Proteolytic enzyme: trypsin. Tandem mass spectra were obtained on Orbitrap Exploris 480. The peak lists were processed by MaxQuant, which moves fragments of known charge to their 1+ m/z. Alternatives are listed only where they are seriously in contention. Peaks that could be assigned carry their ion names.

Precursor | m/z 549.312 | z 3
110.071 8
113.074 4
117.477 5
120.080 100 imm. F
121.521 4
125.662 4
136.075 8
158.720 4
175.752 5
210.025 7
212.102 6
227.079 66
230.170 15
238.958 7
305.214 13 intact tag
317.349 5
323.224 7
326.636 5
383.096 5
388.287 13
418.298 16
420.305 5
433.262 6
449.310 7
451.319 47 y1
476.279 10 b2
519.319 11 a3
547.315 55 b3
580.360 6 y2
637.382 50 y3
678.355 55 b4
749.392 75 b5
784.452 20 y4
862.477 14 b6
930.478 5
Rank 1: (+304.21)-NGAMALFGEK(+304.21)
Conf.: 0.99
Next best: none in contention
Modified residues: a TMTpro tag on the N-terminus and a TMTpro tag on K10; Elemental formula: C61[13C]14H122N14[15N]4O20S; Intensity explained: 68%; Measured neutral mass: 1644.914 Da; Order not shown by the fragments: N1-G2